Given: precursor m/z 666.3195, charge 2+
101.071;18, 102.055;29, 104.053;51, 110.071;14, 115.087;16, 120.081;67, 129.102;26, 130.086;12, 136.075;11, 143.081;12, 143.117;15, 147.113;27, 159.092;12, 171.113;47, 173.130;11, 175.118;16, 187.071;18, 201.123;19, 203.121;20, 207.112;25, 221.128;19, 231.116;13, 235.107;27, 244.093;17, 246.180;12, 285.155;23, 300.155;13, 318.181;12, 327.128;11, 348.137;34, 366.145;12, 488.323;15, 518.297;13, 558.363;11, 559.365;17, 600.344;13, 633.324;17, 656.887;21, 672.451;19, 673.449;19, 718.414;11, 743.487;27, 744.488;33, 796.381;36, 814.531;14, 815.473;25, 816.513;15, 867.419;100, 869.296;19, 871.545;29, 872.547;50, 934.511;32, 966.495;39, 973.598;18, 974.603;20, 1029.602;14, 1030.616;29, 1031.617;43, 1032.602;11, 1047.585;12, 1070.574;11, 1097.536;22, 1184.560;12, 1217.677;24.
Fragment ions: y8 = 867.419, immonium F = 120.081, immonium M = 104.053, y9 = 966.495, y7 = 796.381, b3-H2O = 348.137, b2 = 235.107, y1 = 147.113, y1-H2O = 129.102, a2 = 207.112, internal LGN = 285.155, y10 = 1097.536, y6 = 633.324, y5 = 518.297, y11 = 1184.560, b3 = 366.145, y1-NH3 = 130.086, y3 = 318.181, immonium Y = 136.075
Call: FSMVAYDSLGNK [very high]
Cleavages seen: 9 of 11 | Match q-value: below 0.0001 | Protein: Flagellar hook protein FlgE (flgE1, Q1MLD1) | Taxon: Rhizobium johnstonii | Observed mass: 1330.624 Da

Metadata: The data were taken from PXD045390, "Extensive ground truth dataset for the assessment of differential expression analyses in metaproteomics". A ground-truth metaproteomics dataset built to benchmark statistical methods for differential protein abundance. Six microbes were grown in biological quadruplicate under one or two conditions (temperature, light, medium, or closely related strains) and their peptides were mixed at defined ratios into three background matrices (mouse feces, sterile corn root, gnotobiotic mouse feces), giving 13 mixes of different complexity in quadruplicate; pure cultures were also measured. Proteolytic enzyme: trypsin. Acquisition details: instrument Orbitrap Exploris 480, fragmentation HCD.